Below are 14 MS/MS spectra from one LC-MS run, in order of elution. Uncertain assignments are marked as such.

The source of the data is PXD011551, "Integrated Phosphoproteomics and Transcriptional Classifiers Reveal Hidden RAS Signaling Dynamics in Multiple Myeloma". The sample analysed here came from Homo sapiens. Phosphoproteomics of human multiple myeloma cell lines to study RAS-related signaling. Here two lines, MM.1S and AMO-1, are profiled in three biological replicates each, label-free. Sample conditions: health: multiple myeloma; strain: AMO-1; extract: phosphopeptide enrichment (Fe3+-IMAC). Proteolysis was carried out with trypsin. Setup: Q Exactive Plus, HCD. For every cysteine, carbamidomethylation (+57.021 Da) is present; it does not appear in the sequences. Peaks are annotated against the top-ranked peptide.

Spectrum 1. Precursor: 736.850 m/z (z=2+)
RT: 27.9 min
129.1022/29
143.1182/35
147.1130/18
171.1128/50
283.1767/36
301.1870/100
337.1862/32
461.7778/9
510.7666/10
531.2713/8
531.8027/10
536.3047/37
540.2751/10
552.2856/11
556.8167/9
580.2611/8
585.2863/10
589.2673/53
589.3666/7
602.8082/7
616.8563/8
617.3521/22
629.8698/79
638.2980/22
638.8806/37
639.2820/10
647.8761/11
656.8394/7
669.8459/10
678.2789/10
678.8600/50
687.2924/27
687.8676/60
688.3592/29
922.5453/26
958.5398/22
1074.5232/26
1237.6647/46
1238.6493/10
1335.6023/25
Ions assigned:
y3: 301.1870
precursor-H3PO4++: 687.8676
b2: 171.1128
y3-H2O: 283.1767
a2: 143.1182
y1-H2O: 129.1022
y10-H3PO4: 922.5453
b11-H3PO4: 1074.5232
y1: 147.1130
y11-H3PO4++: 552.2856
y10++: 510.7666
y10-H3PO4++: 461.7778
y12-H3PO4++: 602.8082
Suggested sequence: AVTT[Phospho]PGKKGAT[Phospho]PGK
Match probability: 0.70
Next best: AVT[Phospho]TPGKKGAT[Phospho]PGK 0.15
Species: Homo sapiens

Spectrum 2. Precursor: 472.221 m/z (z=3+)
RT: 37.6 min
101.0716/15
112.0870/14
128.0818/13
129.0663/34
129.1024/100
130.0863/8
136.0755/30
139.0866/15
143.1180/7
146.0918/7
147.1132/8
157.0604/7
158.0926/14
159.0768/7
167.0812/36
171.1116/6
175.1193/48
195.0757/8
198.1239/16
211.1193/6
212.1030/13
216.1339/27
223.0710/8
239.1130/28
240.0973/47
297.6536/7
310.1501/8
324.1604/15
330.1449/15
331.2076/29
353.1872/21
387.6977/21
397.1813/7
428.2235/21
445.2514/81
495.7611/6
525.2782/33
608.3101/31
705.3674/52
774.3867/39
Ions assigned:
y4: 445.2514
y6: 705.3674
y1: 175.1193
b2-NH3: 240.0973
y7-H3PO4: 774.3867
b5-H2O: 525.2782
y5: 608.3101
immonium Y: 136.0755
y3: 331.2076
b2-H2O: 239.1130
internal SK: 216.1339
y7-H3PO4++: 387.6977
y6++: 353.1872
y4-NH3: 428.2235
internal SK-H2O: 198.1239
a1: 101.0716
y1-NH3: 158.0926
immonium R-NH3: 112.0870
b3-H2O: 310.1501
b4-H2O: 397.1813
internal AS: 159.0768
Suggested sequence: QQASKS[Phospho]PYNGVR
Match probability: 0.95
Next best: QQAS[Phospho]KSPYNGVR 0.05
Chemical formula: C56H92N19O22P
Bond coverage: 5 of 11
Species: Homo sapiens

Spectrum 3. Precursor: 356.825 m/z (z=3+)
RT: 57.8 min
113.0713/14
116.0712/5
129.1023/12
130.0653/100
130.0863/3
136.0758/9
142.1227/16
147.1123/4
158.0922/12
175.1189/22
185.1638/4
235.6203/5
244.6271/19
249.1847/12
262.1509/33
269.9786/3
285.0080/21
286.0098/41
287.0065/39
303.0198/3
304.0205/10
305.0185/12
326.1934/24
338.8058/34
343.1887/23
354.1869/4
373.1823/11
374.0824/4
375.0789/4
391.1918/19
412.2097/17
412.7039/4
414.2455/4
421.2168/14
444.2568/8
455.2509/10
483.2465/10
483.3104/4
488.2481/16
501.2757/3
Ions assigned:
y2: 262.1509
b2: 343.1887
y1: 175.1189
y3: 391.1918
y4++: 244.6271
b3-H3PO4: 412.2097
y4: 488.2481
y1-NH3: 158.0922
y3-H2O: 373.1823
b4-H3PO4: 483.2465
y4-H2O++: 235.6203
Suggested sequence: RWS[Phospho]APESR
Match probability: 0.99
Chemical formula: C42H66N15O16P
Bond coverage: 5 of 7
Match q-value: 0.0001
Species: Homo sapiens

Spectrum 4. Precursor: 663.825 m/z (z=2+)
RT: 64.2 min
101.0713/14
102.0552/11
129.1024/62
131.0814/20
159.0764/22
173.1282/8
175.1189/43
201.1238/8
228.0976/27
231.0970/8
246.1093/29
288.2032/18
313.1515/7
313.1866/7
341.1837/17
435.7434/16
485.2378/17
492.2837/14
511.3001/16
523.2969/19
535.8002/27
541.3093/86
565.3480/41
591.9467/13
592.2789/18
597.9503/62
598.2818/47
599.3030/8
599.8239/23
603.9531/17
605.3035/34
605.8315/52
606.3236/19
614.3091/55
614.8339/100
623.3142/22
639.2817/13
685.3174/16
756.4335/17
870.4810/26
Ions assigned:
precursor-H3PO4++: 614.8339
y5-H3PO4: 541.3093
y1: 175.1189
b3: 246.1093
y10-H3PO4++: 535.8002
b3-H2O: 228.0976
y8-H3PO4: 870.4810
b2: 159.0764
a2: 131.0814
y2: 288.2032
y7-H3PO4: 756.4335
b4-H2O: 341.1837
y8-H3PO4++: 435.7434
y9-H3PO4++: 492.2837
y5: 639.2817
internal SL-CO: 173.1282
internal SL: 201.1238
internal SKP: 313.1866
Suggested sequence: SASLNSKPSS[Phospho]LR
Match probability: 0.65
Next best: SASLNSKPS[Phospho]SLR 0.30
Species: Homo sapiens

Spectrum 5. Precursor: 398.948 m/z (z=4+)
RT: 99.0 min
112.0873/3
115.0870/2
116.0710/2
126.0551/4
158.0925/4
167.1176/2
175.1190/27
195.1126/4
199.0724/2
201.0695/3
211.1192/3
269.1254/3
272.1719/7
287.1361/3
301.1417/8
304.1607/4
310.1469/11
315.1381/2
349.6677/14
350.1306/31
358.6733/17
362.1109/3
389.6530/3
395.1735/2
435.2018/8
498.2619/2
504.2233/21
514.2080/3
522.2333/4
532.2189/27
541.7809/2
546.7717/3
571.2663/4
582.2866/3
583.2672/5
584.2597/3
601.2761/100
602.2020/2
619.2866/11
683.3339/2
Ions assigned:
y1: 175.1190
y2: 272.1719
y1-NH3: 158.0925
immonium R-NH3: 112.0873
b2-NH3: 211.1192
Suggested sequence: ARPWTRDSAS[Phospho]LPR
Match probability: 0.35
Next best: ARPWTRDS[Phospho]ASLPR 0.15

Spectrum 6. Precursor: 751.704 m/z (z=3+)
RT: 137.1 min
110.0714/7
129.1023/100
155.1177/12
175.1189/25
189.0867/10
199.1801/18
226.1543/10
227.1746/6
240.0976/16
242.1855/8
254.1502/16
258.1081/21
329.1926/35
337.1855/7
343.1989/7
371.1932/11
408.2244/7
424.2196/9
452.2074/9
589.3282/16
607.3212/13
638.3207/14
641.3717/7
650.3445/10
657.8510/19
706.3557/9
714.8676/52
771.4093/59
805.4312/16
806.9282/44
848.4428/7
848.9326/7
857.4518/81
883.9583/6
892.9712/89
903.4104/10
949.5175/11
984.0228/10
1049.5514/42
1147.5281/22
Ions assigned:
y19++: 892.9712
y18++: 857.4518
y16++: 771.4093
y15++: 714.8676
y17++: 806.9282
y1: 175.1189
b3-H3PO4: 258.1081
y14++: 657.8510
y13++: 607.3212
b4-H3PO4: 371.1932
y20++: 949.5175
y21-H3PO4++: 984.0228
b2: 189.0867
y15-NH3++: 706.3557
y18-NH3++: 848.9326
y6: 641.3717
y18-H2O++: 848.4428
y19-H2O++: 883.9583
Suggested sequence: TSS[Phospho]IATALNTSGAGGSRPAQAVR
Match probability: 0.95
Chemical formula: C88H154N31O36P
Bond coverage: 11 of 22
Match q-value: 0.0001
Species: Homo sapiens

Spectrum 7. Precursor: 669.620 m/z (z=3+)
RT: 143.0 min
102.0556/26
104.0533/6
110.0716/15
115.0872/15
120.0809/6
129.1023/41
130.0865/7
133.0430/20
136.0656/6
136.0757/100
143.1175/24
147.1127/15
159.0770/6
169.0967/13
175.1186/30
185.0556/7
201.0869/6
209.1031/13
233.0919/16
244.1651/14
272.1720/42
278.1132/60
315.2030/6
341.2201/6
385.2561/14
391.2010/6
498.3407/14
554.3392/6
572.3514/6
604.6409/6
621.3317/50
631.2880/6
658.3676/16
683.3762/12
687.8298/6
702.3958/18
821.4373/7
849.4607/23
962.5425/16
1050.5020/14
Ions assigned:
immonium Y: 136.0757
y2: 272.1720
y1: 175.1186
immonium E: 102.0556
immonium C(cam): 133.0430
y5: 658.3676
y4: 498.3407
y9: 1050.5020
y3: 385.2561
y6: 821.4373
Suggested sequence: RTQTCT[Phospho]EGGDYCLIPR
Match probability: 0.35
Next best: RTQT[Phospho]CTEGGDYCLIPR 0.30; RT[Phospho]QTCTEGGDYCLIPR 0.25
Species: Homo sapiens

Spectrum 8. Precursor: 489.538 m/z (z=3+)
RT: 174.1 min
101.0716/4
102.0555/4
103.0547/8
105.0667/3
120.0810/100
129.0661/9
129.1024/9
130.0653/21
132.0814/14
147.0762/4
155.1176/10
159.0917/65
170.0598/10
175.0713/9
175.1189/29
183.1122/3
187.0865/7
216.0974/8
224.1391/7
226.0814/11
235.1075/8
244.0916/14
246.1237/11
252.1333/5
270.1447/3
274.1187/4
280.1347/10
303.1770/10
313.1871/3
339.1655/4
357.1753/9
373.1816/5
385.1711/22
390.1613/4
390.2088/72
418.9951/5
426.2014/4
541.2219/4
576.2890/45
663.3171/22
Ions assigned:
immonium F: 120.0810
y3: 390.2088
immonium W: 159.0917
y4: 576.2890
y1: 175.1189
y5: 663.3171
b3-H3PO4: 244.0916
internal SW-CO: 246.1237
y4-NH3++: 280.1347
y2: 303.1770
b4-H3PO4: 357.1753
b2: 175.0713
internal SQ: 216.0974
internal FS: 235.1075
y3-NH3: 373.1816
internal SW: 274.1187
a2: 147.0762
immonium Q: 101.0716
Suggested sequence: SSS[Phospho]LSDFSWSQR
Match probability: 0.60
Next best: SSSLS[Phospho]DFSWSQR 0.30
Species: Homo sapiens

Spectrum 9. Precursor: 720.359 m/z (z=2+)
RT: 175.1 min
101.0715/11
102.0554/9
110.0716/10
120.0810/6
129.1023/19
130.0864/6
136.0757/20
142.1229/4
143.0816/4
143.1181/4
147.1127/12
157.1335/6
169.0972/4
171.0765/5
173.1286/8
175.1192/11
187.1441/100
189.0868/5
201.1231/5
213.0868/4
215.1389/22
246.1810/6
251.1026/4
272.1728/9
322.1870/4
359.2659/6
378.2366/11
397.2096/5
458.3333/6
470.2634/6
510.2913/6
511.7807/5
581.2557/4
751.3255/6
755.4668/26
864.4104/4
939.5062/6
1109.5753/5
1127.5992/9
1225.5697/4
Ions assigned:
a2: 187.1441
y7: 755.4668
b2: 215.1389
y1-H2O: 129.1023
y1: 147.1127
y7++: 378.2366
y11-H3PO4: 1127.5992
immonium E: 102.0554
internal IS-CO: 173.1286
y1-NH3: 130.0864
y2: 246.1810
y3: 359.2659
internal PAEVL: 510.2913
y9-H3PO4++: 470.2634
y9-H3PO4: 939.5062
y4: 458.3333
internal ST: 189.0868
internal PAEV: 397.2096
internal IS: 201.1231
internal ST-H2O: 171.0765
internal DP: 213.0868
internal PA: 169.0972
y11: 1225.5697
Suggested sequence: TISTS[Phospho]DPAEVLVK
Match probability: 0.90
Chemical formula: C59H103N14O25P
Bond coverage: 6 of 12
Species: Homo sapiens

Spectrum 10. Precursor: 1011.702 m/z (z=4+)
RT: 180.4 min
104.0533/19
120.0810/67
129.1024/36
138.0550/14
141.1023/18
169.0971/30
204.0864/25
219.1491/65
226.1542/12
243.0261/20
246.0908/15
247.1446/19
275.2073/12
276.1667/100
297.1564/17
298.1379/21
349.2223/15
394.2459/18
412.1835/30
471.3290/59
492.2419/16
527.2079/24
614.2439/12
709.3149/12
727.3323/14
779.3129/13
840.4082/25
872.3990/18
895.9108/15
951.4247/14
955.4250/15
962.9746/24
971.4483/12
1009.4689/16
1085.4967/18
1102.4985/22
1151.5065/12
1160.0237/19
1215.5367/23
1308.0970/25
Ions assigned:
y2: 276.1667
immonium F: 120.0810
a2: 219.1491
internal PAEN: 412.1835
internal PA: 169.0971
y24-H3PO4++: 1308.0970
internal PAEND: 527.2079
y20-H3PO4++: 1102.4985
internal PAE: 298.1379
immonium M: 104.0533
y21-H3PO4++: 1160.0237
b2: 247.1446
internal PA-CO: 141.1023
internal PAQ: 297.1564
y4: 492.2419
y18-H3PO4++: 1009.4689
y16-H3PO4++: 895.9108
internal MN: 246.0908
y7: 779.3129
internal PAENDS: 614.2439
y20++: 1151.5065
Suggested sequence: FVPAENDSILMNPAQDGEVQLS[Phospho]QNDDKTKGDDTDTR
Match probability: 0.65
Next best: FVPAENDSILMNPAQDGEVQLSQNDDKT[Phospho]KGDDTDTR 0.25
Species: Homo sapiens

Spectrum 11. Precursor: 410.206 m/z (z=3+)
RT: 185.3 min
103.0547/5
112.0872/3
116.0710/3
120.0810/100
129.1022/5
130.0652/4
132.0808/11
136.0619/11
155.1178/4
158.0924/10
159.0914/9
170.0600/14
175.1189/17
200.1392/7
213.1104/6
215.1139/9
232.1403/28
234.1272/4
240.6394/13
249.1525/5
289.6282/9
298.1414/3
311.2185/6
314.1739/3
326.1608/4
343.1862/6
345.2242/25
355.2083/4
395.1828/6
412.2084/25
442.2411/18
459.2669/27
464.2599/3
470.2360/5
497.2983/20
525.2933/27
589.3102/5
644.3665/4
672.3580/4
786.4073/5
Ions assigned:
immonium F: 120.0810
y2: 232.1403
b4-H3PO4: 525.2933
y4: 459.2669
y3: 345.2242
b3-H3PO4: 412.2084
y4-NH3: 442.2411
y1: 175.1189
y1-NH3: 158.0924
immonium W: 159.0914
y2-NH3: 215.1139
b2: 343.1862
y5-NH3: 589.3102
b6-H3PO4: 786.4073
b2-NH3: 326.1608
b5-H3PO4: 672.3580
immonium R-NH3: 112.0872
Suggested sequence: WRS[Phospho]IFNLGR
Match probability: 0.99
Chemical formula: C53H82N17O15P
Bond coverage: 5 of 8
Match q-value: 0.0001
Species: Homo sapiens

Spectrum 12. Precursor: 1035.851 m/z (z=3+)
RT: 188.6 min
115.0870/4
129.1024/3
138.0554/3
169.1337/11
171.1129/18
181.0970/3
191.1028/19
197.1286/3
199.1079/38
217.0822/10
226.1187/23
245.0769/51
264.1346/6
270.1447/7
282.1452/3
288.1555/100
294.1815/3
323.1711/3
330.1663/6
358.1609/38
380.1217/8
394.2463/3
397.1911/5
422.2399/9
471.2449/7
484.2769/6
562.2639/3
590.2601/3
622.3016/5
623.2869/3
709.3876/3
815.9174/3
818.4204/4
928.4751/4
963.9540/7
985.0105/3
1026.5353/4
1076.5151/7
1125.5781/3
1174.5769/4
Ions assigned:
y3: 288.1555
b2: 245.0769
b3: 358.1609
internal PT: 199.1079
internal PQ: 226.1187
y2: 191.1028
internal PT-CO: 171.1129
internal PV-CO: 169.1337
a2: 217.0822
internal PQPV: 422.2399
internal PTT[Phospho]: 380.1217
y3-H2O: 270.1447
b4: 471.2449
y5: 484.2769
a3: 330.1663
internal PPAMPQ: 622.3016
internal PPAM: 397.1911
internal PV: 197.1286
y7: 709.3876
internal PVP: 294.1815
internal PT-H2O: 181.0970
internal PQP: 323.1711
internal PTT[Phospho]PI: 590.2601
internal PEPPAM: 623.2869
Suggested sequence: DEILPTT[Phospho]PISEQKGGKPEPPAMPQPVPTA
Match probability: 0.55
Next best: DEILPTTPIS[Phospho]EQKGGKPEPPAMPQPVPTA 0.20; DEILPT[Phospho]TPISEQKGGKPEPPAMPQPVPTA 0.15
Species: Homo sapiens

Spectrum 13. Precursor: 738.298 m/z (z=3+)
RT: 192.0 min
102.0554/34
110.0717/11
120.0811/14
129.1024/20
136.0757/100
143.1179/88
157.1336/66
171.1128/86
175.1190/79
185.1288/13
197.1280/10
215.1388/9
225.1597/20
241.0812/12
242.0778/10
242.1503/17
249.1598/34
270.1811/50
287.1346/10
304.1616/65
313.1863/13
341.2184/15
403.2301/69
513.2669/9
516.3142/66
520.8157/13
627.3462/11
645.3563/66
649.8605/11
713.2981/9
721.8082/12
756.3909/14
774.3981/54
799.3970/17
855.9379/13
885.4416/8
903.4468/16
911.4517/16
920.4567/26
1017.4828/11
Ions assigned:
immonium Y: 136.0757
a2: 143.1179
b2: 171.1128
y1: 175.1190
y3: 403.2301
y4: 516.3142
y5: 645.3563
y2: 304.1616
y6: 774.3981
b3: 270.1811
immonium E: 102.0554
internal VAA: 242.1503
y7: 903.4468
b4: 341.2184
y6-H2O: 756.3909
y5-H2O: 627.3462
y8: 1017.4828
y2-NH3: 287.1346
Suggested sequence: GLVAAYS[Phospho]GDS[Phospho]DNEEELVER
Match probability: 0.70
Next best: GLVAAY[Phospho]S[Phospho]GDSDNEEELVER 0.20; GLVAAY[Phospho]SGDS[Phospho]DNEEELVER 0.10
Species: Homo sapiens

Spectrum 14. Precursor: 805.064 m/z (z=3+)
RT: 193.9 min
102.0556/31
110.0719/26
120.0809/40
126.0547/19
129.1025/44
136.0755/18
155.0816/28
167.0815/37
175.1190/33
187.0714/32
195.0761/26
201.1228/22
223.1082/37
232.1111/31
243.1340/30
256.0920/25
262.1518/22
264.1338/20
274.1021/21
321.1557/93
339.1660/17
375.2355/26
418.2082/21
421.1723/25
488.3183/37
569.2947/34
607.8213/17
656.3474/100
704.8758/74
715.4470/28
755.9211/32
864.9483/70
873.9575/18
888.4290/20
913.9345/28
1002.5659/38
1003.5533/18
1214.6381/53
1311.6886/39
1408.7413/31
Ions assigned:
y12++: 656.3474
y13++: 704.8758
y17-H3PO4++: 864.9483
y11: 1214.6381
y12: 1311.6886
y9: 1002.5659
y4: 488.3183
b6-H2O: 569.2947
y1: 175.1190
b2: 187.0714
y13: 1408.7413
immonium E: 102.0556
internal PG: 155.0816
y17++: 913.9345
y6: 715.4470
y3: 375.2355
b3-H2O: 256.0920
internal SL: 201.1228
y2: 262.1518
b3: 274.1021
y11++: 607.8213
Suggested sequence: GESLSLPGPS[Phospho]PPPDGTEQVIISR
Match probability: 0.80
Next best: GESLS[Phospho]LPGPSPPPDGTEQVIISR 0.15
Species: Homo sapiens